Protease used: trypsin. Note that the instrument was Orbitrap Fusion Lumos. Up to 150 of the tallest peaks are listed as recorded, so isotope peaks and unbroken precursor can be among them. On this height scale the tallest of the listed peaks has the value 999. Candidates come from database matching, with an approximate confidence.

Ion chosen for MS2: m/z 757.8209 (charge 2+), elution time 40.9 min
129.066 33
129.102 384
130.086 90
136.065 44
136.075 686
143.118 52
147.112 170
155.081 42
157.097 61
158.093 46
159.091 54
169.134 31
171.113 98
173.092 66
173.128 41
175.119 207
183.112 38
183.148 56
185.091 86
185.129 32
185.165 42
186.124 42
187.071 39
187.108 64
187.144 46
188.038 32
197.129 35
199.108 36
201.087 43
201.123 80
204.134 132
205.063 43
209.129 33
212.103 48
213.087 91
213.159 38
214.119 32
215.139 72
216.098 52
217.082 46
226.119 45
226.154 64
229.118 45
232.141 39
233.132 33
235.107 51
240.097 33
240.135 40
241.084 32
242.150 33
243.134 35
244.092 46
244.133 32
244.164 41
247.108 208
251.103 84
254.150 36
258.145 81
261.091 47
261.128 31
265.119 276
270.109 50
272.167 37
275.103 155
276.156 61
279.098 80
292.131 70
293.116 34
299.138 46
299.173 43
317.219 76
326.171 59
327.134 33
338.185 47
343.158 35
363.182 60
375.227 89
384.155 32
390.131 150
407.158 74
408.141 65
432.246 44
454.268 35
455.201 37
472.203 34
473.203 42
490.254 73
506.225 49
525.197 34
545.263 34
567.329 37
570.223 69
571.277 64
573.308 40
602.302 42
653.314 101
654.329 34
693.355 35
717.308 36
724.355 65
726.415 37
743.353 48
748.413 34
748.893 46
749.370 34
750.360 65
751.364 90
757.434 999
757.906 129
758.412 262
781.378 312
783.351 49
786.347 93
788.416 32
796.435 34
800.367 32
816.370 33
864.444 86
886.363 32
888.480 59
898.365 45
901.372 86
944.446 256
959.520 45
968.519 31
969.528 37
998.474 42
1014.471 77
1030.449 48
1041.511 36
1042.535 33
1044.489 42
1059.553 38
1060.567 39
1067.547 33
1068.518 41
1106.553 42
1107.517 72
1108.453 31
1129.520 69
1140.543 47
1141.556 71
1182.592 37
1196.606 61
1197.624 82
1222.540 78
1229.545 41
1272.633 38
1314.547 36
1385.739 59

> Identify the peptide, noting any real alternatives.
EYDYYGAYDVKE (prob. 0.99)

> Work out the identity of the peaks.
imm. Y at 136.075, y2-H2O+ at 258.145, a2+ at 265.119, b2-H2O+ at 275.103, y2+ at 276.156, int(YGA) at 292.131, b2+ at 293.116, y3+ at 375.227, b3-H2O+ at 390.131, int(GAYD) at 407.158, b3+ at 408.141, y4+ at 490.254, y5+ at 653.314, y6+ at 724.355, y7+ at 781.378, y8+ at 944.446, y9+ at 1107.517, y10+ at 1222.540

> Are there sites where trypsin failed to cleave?
1, after K11.

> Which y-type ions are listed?
y2, y3, y4, y5, y6, y7, y8, y9 and y10.